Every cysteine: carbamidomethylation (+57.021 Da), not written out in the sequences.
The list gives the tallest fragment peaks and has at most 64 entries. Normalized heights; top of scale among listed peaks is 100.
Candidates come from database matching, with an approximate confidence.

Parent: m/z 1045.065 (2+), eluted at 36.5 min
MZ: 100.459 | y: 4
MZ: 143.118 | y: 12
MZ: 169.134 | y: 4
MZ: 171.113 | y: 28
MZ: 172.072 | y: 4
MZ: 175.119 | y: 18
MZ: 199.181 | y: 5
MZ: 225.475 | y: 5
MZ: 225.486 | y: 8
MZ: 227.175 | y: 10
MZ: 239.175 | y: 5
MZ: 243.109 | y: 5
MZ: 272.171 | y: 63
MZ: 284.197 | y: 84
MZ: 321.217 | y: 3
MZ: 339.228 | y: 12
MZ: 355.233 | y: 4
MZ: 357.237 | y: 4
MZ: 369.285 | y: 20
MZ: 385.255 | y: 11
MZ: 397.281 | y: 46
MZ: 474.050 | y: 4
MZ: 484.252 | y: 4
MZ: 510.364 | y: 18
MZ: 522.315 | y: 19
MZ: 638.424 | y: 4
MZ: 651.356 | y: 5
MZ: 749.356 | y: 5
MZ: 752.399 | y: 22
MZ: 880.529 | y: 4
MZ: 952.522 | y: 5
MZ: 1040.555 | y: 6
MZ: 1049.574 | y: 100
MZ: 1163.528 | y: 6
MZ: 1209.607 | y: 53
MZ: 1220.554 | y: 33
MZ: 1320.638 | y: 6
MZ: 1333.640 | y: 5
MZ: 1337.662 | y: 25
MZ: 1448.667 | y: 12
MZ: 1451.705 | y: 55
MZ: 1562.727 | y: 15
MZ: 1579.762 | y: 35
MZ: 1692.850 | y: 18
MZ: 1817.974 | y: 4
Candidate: AVLLLQNQCPSITEHIPR
Confidence: 0.99
Monoisotopic mass: 2088.1150 Da | Matched intensity: 86% | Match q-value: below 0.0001 | Protein match: Lanosterol synthase (Lss, Q8BLN5) | Order taken from the database: A1-V2, S11-I12
Peaks accounted for:
m/z 143.118: a2
m/z 171.113: b2
m/z 175.119: y1
m/z 199.181: int LL-CO
m/z 227.175: int LL
m/z 243.109: int QN
m/z 272.171: y2
m/z 284.197: b3
m/z 355.233: int LLQ
m/z 369.285: a4
m/z 385.255: y3
m/z 397.281: b4
m/z 484.252: int LQNQ
m/z 510.364: b5
m/z 522.315: y4
m/z 638.424: b6
m/z 651.356: y5
m/z 752.399: y6
m/z 880.529: b8
m/z 952.522: y8
m/z 1040.555: b9
m/z 1049.574: y9
m/z 1209.607: y10
m/z 1320.638: y11-NH3
m/z 1337.662: y11
m/z 1451.705: y12
m/z 1562.727: y13-NH3
m/z 1579.762: y13
m/z 1692.850: y14

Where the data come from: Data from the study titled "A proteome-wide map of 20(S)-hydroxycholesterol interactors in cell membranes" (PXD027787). The sample derives from Mus musculus. The sample: strain: NIH3T3; material: cell lysate; extract: biotinylated 20(S)-hydroxycholesterol probe pulldown. Proteolysis was carried out with trypsin. For these spectra the fragmentation method was HCD.